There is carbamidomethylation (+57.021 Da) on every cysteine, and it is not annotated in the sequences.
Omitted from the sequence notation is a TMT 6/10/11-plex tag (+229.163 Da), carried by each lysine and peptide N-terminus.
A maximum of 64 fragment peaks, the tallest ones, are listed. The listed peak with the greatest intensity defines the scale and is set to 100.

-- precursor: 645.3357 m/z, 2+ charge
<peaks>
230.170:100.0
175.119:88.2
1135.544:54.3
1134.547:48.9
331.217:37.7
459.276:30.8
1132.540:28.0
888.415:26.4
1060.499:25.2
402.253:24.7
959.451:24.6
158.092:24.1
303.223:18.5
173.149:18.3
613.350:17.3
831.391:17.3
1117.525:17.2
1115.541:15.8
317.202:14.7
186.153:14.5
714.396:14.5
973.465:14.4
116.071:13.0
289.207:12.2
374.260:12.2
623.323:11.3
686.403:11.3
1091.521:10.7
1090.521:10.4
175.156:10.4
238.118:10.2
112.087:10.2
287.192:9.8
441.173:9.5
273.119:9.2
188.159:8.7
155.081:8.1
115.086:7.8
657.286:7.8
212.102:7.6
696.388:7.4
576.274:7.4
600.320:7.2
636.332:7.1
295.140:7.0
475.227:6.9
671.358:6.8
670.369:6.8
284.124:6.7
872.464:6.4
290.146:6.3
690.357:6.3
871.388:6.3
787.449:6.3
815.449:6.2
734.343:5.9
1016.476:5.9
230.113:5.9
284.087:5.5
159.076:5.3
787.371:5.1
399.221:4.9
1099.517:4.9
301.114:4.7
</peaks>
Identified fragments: {"112.087": "imm(R-NH3)", "155.081": "int(GP)", "158.092": "y1-NH3+", "159.076": "int(GT)", "175.119": "y1+", "212.102": "int(GPG)", "230.170": "tag ion", "273.119": "y2-NH3+", "290.146": "y2+", "301.114": "int(GQD)", "303.223": "a1+", "331.217": "b1+", "374.260": "a2+", "402.253": "b2+", "459.276": "b3+", "475.227": "y4+", "576.274": "y5+", "613.350": "b5+", "636.332": "precursor-H2O++", "686.403": "a6+", "696.388": "b6-H2O+", "714.396": "b6+", "734.343": "y7+", "787.449": "a7+", "815.449": "b7+", "831.391": "y8+", "871.388": "y9-NH3+", "872.464": "b8+", "888.415": "y9+", "959.451": "y10+", "1115.541": "b10+"}
Top hit: TAGPGTTGQDR [99%]
Calculated monoisotopic mass: 1288.6574 Da; Matched intensity: 57%; Species: Homo sapiens; Measured neutral mass: 1288.657 Da

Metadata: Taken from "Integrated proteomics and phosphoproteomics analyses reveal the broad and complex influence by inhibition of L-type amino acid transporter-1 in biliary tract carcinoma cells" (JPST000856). The biological source of the sample is Homo sapiens. The sample: strain: KKU-055; material: biliary tract cancer cells; extract: whole proteome. Enzymatic digestion was performed using trypsin. Instrument = Q Exactive.